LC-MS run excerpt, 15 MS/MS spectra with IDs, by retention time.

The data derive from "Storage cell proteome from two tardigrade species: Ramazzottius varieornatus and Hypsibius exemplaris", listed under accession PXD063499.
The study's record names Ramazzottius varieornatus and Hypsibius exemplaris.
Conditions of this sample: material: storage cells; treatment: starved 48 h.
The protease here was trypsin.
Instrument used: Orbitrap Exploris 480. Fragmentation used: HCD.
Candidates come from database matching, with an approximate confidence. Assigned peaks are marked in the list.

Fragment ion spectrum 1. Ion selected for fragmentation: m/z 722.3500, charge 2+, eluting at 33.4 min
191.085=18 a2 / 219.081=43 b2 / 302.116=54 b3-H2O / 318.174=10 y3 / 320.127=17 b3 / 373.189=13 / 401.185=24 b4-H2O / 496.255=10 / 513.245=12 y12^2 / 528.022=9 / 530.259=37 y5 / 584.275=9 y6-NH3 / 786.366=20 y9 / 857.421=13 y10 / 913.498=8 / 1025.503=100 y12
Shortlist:
1. M(ox)ATVPAAGGAAPDNGK	0.90
Matched intensity: 90%; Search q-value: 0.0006; Organism: Hypsibius exemplaris

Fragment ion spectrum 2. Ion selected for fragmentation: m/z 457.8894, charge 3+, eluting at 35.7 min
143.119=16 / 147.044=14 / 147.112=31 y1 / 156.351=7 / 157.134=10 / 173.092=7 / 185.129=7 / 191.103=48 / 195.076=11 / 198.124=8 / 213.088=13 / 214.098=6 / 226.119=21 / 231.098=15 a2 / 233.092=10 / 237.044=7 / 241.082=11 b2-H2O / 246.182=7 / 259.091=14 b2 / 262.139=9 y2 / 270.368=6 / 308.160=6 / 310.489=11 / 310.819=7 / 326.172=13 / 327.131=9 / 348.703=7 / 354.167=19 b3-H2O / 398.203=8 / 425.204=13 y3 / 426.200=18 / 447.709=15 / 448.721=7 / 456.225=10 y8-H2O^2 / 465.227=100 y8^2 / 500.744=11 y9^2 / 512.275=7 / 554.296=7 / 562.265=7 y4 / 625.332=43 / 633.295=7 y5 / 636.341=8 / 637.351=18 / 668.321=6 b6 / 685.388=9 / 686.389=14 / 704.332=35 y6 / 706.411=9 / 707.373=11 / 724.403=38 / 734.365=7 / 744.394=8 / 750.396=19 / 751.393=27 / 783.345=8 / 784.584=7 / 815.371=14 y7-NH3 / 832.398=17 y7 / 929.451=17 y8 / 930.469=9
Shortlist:
1. EEIAPQAAHYDK	0.99
Matched intensity: 38%; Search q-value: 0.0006; Organism: Hypsibius exemplaris

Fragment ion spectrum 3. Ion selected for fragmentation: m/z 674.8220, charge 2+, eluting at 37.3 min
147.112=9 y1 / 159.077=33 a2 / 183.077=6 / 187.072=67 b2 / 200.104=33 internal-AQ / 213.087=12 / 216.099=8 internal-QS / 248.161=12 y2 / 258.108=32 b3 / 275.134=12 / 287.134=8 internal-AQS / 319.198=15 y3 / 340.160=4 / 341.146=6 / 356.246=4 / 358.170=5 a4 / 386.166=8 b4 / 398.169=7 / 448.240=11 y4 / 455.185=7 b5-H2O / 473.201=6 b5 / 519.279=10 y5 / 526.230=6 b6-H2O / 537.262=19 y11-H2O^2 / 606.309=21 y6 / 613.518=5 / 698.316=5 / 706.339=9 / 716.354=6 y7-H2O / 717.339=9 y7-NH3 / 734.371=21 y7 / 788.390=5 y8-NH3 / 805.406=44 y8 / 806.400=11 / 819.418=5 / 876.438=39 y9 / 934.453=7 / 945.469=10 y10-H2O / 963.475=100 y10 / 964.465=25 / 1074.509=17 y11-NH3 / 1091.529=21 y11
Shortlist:
1. DAAQSAAQSAEATK	0.99
Matched intensity: 83%; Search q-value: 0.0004; Organism: Hypsibius exemplaris

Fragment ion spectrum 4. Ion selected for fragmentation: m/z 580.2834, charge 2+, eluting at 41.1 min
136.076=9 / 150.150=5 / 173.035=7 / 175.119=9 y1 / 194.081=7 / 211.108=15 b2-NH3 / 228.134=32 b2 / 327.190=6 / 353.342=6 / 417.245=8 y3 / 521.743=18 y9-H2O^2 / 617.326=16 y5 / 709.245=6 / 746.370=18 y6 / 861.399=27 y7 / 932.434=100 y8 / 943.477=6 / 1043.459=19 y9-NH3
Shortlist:
1. VQADEAELER	0.99
Matched intensity: 84%; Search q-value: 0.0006; Organism: Hypsibius exemplaris

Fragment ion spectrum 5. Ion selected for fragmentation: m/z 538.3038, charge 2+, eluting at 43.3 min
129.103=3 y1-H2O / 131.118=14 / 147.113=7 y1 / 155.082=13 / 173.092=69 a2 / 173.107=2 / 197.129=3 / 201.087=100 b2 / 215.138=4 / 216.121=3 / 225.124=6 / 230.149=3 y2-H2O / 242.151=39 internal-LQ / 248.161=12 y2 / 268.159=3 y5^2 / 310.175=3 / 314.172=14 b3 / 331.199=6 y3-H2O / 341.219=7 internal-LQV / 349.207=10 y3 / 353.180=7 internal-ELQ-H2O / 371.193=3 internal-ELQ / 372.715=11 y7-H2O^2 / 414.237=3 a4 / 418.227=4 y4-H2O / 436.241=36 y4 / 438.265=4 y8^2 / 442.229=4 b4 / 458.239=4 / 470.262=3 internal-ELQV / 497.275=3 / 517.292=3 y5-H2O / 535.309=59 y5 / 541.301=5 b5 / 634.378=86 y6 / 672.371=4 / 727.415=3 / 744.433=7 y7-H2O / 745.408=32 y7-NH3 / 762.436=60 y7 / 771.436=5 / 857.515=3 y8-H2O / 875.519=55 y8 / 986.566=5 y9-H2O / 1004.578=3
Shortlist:
1. AELQVVSTTK	0.99
Matched intensity: 90%; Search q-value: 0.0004; Organism: Hypsibius exemplaris

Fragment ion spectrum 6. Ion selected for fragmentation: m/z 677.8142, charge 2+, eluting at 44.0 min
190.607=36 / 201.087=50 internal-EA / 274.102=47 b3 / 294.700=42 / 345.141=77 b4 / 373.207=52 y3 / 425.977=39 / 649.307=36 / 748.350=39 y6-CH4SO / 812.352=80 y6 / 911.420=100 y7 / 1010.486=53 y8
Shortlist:
1. SGEAVVYM(ox)EPEK	0.90
Matched intensity: 77%; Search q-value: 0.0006; Organism: Hypsibius exemplaris

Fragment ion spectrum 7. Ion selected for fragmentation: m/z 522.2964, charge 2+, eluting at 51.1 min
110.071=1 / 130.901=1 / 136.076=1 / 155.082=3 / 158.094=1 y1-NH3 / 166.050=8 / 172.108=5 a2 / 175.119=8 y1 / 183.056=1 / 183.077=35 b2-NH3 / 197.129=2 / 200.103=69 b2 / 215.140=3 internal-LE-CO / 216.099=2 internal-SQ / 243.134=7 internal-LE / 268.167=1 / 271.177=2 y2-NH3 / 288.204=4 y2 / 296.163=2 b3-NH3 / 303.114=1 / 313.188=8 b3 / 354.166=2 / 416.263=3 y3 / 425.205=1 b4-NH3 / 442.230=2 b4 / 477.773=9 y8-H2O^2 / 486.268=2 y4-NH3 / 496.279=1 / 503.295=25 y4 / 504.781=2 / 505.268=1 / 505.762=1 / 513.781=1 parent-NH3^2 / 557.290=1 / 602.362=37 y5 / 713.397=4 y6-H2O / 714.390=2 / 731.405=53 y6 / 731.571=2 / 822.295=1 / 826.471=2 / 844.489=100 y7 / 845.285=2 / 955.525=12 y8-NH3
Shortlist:
1. AQLEVSQIR	0.99
Matched intensity: 91%; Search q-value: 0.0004

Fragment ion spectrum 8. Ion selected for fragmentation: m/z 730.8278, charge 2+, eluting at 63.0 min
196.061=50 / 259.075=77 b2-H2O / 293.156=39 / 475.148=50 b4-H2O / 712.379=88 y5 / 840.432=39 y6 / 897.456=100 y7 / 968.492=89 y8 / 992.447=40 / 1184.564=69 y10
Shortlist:
1. EM(ox)TDAGQFYINR	0.90
Matched intensity: 80%; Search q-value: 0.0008; Organism: Hypsibius exemplaris

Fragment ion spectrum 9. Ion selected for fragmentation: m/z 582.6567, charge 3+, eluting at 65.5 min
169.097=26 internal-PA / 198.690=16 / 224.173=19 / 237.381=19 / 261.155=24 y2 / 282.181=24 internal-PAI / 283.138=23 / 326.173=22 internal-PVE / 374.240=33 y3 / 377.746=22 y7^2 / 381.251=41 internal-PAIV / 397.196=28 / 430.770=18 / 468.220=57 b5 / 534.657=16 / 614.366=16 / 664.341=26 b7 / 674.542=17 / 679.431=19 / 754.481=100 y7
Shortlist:
1. QNGPAPVEAQPAIVINK	0.90
Matched intensity: 66%; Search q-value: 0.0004; Organism: Hypsibius exemplaris

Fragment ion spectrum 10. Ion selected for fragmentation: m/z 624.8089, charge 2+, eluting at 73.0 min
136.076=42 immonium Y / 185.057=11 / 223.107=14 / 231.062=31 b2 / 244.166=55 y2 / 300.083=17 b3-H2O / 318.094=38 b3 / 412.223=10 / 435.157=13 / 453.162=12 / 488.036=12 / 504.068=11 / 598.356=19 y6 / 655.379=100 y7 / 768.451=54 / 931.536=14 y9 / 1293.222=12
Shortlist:
1. DDSYLGPSGLPK	0.99
Matched intensity: 68%; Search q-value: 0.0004

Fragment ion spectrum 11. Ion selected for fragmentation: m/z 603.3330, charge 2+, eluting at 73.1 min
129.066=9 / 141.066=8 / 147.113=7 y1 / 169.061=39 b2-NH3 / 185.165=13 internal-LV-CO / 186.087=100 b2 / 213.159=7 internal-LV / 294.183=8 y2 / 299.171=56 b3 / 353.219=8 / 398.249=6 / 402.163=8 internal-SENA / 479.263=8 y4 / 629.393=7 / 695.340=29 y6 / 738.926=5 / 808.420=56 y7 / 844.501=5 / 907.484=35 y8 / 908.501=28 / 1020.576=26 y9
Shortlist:
1. GQLVLSENAFK	0.99
Matched intensity: 84%; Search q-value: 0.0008; Organism: Hypsibius exemplaris

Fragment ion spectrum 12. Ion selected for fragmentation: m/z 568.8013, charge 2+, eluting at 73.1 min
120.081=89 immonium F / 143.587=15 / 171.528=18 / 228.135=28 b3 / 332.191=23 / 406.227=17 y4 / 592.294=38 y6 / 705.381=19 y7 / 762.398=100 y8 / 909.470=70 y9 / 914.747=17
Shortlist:
1. GGIFGIGESTAK	0.90
Matched intensity: 83%; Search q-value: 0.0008; Organism: Hypsibius exemplaris

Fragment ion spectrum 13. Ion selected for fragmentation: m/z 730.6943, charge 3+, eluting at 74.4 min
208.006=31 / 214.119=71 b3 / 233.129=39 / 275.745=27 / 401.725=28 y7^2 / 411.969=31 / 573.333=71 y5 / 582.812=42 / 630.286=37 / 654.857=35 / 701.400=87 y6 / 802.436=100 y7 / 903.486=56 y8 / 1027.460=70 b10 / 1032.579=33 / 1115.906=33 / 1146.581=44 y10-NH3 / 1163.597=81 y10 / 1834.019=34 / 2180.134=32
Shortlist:
1. AAALDVNENEPYTTQTSPLR	0.90
Matched intensity: 62%; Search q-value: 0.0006; Organism: Hypsibius exemplaris

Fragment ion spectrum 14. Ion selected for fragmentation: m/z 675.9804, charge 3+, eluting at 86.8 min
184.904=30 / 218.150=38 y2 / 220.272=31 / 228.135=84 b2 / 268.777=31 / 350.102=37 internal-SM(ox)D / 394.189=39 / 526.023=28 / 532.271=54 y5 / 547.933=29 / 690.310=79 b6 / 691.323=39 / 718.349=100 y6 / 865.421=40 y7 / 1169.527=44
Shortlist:
1. VQISM(ox)DPASSEFWNAEAK	0.90
Matched intensity: 62%; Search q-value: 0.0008; Organism: Hypsibius exemplaris

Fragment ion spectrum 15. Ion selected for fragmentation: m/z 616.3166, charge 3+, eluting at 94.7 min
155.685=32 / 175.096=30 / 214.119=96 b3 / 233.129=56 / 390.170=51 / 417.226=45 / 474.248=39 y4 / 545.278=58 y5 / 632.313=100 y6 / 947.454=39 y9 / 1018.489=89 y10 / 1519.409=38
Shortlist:
1. GGVIPYEIASDISANNAR	0.90
Matched intensity: 63%; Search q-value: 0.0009; Organism: Hypsibius exemplaris